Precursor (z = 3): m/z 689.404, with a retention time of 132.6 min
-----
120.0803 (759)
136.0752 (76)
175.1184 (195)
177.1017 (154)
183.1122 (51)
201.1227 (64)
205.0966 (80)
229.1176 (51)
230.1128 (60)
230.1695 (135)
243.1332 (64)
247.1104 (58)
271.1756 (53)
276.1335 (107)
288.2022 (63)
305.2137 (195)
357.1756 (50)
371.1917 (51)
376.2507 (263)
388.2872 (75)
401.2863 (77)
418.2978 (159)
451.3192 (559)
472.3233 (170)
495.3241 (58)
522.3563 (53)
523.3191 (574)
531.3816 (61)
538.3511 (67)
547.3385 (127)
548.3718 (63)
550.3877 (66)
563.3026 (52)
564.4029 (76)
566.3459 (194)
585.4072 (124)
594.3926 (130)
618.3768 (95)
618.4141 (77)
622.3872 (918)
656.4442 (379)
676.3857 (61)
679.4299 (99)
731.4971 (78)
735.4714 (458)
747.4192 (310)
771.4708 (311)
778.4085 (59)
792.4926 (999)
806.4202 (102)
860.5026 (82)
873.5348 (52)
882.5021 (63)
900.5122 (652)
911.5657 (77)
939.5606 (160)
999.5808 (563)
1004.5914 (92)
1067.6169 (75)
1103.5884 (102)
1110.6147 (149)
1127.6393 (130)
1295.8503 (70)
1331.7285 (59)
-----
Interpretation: [+304.2071]-AFVLGFQVEDALALIR
How sure: 99%
Chemical formula: C91[13C]7H157N21[15N]2O25 | Theoretical neutral mass: 2065.1897 Da | Matched intensity: 71% | Backbone bonds with an ion: 15 of 15 | Source protein: RNA-binding protein PNO1 (Pno1, Q9CPS7) | Residues: 135-150 | Order not fixed by the main ion series: none
Peaks accounted for:
* 120.0803 = immonium F
* 175.1184 = y(1)
* 177.1017 = internal-GF-CO
* 201.1227 = internal-VE-CO
* 205.0966 = internal-GF
* 229.1176 = internal-VE
* 271.1756 = y(2)-NH3
* 276.1335 = internal-FQ
* 288.2022 = y(2)
* 305.2137 = tag ion
* 357.1756 = internal-QVE
* 371.1917 = internal-DALA
* 376.2507 = b(1)
* 401.2863 = y(3)
* 472.3233 = y(4)
* 495.3241 = a(2)
* 523.3191 = b(2)
* 585.4072 = y(5)
* 594.3926 = a(3)
* 622.3872 = b(3)
* 656.4442 = y(6)
* 735.4714 = b(4)
* 771.4708 = y(7)
* 792.4926 = b(5)
* 882.5021 = y(8)-H2O
* 900.5122 = y(8)
* 911.5657 = a(6)
* 939.5606 = b(6)
* 999.5808 = y(9)
* 1067.6169 = b(7)
* 1110.6147 = y(10)-NH3
* 1127.6393 = y(10)
* 1331.7285 = y(12)

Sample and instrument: Origin (species): Mus musculus. Sample details: material: chondrocytes; extract: total protein (unenriched); fraction: 09. Peptides were produced with trypsin as the protease. The peptides were measured on Orbitrap Fusion Lumos.